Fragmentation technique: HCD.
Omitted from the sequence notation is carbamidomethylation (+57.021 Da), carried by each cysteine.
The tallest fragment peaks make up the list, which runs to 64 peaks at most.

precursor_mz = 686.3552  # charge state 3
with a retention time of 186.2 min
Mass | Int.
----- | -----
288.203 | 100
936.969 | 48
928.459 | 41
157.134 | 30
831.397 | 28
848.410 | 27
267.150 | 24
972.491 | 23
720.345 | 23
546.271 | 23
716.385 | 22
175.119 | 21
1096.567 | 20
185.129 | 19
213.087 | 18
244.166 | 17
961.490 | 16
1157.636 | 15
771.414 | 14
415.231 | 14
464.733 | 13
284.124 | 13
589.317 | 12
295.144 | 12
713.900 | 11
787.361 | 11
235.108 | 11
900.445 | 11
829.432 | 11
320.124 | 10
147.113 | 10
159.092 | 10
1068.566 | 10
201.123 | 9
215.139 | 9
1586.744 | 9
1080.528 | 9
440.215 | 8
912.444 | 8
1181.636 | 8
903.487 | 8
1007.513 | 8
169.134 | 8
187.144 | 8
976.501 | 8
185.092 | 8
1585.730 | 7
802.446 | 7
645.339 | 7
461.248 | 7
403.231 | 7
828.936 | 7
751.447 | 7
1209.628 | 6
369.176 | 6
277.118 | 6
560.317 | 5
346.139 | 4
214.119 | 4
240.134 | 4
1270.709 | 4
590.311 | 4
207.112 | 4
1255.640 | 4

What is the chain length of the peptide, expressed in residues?
17 residues long.

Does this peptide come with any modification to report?
None to report.

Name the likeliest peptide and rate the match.
1) LASEDDRLPVIQMWDLR | confident

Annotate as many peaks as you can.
[(175.119, "y1"), (288.203, "y2"), (403.231, "y3"), (589.317, "y4"), (720.345, "y5"), (848.410, "y6"), (961.490, "y7"), (1157.636, "y9"), (1270.709, "y10"), (713.900, "y11^2+"), (771.414, "y12^2+"), (828.936, "y13^2+"), (936.969, "y15^2+"), (972.491, "y16^2+"), (185.129, "b2"), (787.361, "b7"), (900.445, "b8"), (1096.567, "b10"), (1209.628, "b11"), (831.397, "y6-NH3"), (928.459, "y15-NH3^2+"), (157.134, "a2"), (244.166, "a3"), (1068.566, "a10"), (159.092, "immonium W"), (829.432, "y13^2+ isotope")]

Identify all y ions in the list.
y1, y2, y3, y4, y5, y6, y7, y9, y10, y11, y12, y13, y15 and y16.